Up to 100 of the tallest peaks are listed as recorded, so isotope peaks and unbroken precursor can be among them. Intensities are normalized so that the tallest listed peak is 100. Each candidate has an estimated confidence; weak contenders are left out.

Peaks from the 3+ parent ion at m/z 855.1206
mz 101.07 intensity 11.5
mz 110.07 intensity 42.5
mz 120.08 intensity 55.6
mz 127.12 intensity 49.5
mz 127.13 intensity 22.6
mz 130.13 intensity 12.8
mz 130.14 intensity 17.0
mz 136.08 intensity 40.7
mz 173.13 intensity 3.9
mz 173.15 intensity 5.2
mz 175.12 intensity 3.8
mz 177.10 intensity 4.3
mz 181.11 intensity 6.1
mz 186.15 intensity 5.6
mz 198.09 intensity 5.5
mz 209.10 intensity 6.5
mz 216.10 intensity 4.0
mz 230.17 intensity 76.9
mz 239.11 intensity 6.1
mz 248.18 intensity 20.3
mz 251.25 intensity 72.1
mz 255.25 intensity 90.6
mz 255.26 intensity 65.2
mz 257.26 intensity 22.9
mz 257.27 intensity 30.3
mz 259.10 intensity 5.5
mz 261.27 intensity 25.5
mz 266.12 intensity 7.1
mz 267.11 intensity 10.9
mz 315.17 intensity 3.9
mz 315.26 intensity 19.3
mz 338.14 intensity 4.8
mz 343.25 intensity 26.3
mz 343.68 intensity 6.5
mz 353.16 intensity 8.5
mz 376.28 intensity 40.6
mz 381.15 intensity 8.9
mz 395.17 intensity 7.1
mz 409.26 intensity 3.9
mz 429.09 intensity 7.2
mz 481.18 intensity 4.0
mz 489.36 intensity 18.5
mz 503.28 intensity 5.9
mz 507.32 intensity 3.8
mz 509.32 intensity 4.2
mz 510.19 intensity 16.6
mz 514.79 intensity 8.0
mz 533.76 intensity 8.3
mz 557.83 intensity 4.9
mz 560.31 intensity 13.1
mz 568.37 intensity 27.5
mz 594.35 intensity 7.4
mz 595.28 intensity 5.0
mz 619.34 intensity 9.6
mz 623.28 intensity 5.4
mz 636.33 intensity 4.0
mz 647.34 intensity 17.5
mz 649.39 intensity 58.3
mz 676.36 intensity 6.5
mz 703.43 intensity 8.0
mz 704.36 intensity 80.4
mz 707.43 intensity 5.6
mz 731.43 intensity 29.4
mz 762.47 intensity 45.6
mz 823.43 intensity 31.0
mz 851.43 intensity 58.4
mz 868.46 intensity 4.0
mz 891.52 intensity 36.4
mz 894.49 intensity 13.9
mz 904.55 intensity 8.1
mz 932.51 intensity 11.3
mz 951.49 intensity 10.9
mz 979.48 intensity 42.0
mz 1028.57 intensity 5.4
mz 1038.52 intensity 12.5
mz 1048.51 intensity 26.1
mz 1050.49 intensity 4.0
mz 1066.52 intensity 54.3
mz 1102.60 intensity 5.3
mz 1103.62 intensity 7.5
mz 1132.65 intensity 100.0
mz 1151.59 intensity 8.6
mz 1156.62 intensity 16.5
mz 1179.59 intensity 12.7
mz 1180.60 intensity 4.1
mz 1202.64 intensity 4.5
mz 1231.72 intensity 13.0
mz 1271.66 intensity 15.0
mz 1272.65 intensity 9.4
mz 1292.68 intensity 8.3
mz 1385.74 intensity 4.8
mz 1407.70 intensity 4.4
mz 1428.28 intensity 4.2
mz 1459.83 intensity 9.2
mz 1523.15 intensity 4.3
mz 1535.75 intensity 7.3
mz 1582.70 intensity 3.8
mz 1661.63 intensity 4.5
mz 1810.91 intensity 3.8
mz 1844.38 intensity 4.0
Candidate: [TMT6plex]-LC[Carbamidomethyl]GSGFQSIIN[Deamidated]GAHEIC[Carbamidomethyl]LK[TMT6plex]
Estimated confidence: firm
Calculated monoisotopic mass: 2562.3340 Da
Mass error: +2.3 ppm
Intensity explained: 57%
Source protein: Acetyl-CoA acyltransferase 2 (A0A3Q2ECR0)
Protein positions: 91-109
Observed mass: 2562.340 Da
Stretches of unproven order: G12-A13
Annotation:
* 704.36 = b5+
* 230.17 = tag ion
* 851.43 = b6+
* 649.39 = y3+
* 120.08 = immonium F
* 1066.52 = b8+
* 127.12 = tag reporter
* 762.47 = y4+
* 110.07 = immonium H
* 979.48 = b7+
* 376.28 = y1+
* 891.52 = y5+
* 823.43 = a6+
* 343.25 = b1+
* 1048.51 = b8-H2O+
* 127.13 = tag reporter
* 315.26 = a1+
* 489.36 = y2+
* 647.34 = b4+
* 130.14 = tag reporter
* 1156.62 = y8+
* 1271.66 = y9+
* 560.31 = b3+
* 130.13 = tag reporter
* 1179.59 = b9+
* 1038.52 = a8+
* 101.07 = immonium Q
* 951.49 = a7+
* 267.11 = int. HE
* 619.34 = a4+
* 381.15 = int. N[Deamidated]GAH
* 1292.68 = b10+
* 514.79 = y6++
* 395.17 = int. GAHE
* 266.12 = int. GAH
* 209.10 = int. AH
* 676.36 = a5+
* 239.11 = int. HE-CO
* 181.11 = int. AH-CO
* 503.28 = b2+
* 198.09 = int. QS-H2O
* 1028.57 = y6+
* 338.14 = int. AHE
* 1180.60 = b9+ 13C
* 636.33 = y9++
* 216.10 = int. QS

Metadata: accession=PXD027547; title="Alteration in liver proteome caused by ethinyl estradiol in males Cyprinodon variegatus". The sample is from Cyprinodon variegatus. Sample details: run type: fraction series; material: liver; sex: male; TMT mix: 5 ethinyl estradiol 100 ng/L pools and 5 solvent control (DMSO) pools; time: 7 days exposure. The proteins had been digested by trypsin. Run on LTQ Orbitrap Elite.